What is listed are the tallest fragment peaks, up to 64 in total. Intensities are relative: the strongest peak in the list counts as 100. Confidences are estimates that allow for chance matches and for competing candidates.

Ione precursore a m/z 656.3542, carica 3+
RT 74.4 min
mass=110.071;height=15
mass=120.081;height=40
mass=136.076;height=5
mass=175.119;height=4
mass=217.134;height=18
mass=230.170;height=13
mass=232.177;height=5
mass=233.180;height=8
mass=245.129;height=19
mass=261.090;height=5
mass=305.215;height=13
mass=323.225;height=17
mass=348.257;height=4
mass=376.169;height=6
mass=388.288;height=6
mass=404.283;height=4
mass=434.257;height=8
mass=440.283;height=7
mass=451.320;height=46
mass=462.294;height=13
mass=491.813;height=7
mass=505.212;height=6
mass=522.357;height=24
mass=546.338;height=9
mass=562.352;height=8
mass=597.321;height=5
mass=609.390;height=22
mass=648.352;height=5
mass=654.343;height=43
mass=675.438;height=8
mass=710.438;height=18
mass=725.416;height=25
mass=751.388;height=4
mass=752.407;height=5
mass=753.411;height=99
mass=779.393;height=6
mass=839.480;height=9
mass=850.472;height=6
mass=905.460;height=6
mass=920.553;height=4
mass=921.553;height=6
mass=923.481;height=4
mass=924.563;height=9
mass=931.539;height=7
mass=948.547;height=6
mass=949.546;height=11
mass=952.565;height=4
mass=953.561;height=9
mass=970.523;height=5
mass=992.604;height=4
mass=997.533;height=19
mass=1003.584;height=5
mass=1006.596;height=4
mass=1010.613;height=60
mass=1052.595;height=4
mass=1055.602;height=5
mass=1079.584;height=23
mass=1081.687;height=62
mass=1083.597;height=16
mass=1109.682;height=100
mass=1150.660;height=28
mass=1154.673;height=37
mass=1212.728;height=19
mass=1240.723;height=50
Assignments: y1 (451.320) | y2 (522.357) | y3 (609.390) | y4 (710.438) | y5 (839.480) | y6 (970.523) | b1 (434.257) | b2 (597.321) | b3 (654.343) | b4 (753.411) | b5 (850.472) | b6 (997.533) | y9-H2O^2 (648.352) | a4 (725.416) | internal PFM (376.169) | internal PFME (505.212) | imm. F (120.081) | imm. Y (136.076) | cleaved tag (305.215)
Candidates, best first:
  [+304.2071]-EYGVPFMETSAK[+304.2071] [near certain, 99%]
Modifications: a TMTpro tag on the N-terminus and a TMTpro tag on K12
Calculated mass: 1966.0367 Da
Precursor mass error: +2.1 ppm
Bonds covered: 11 of 11
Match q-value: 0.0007
Species: Rattus norvegicus
Neutral mass: 1966.041 Da

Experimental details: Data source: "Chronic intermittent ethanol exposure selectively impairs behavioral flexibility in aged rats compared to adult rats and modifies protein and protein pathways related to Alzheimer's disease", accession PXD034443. Derived from Rattus norvegicus. Sample conditions: material: hippocampus; time: aged (70 weeks old at start); tmt mix: ethanol gavage and water gavage rats; fraction: 4. The proteins were cleaved with trypsin. Acquisition instrument: Q Exactive HF.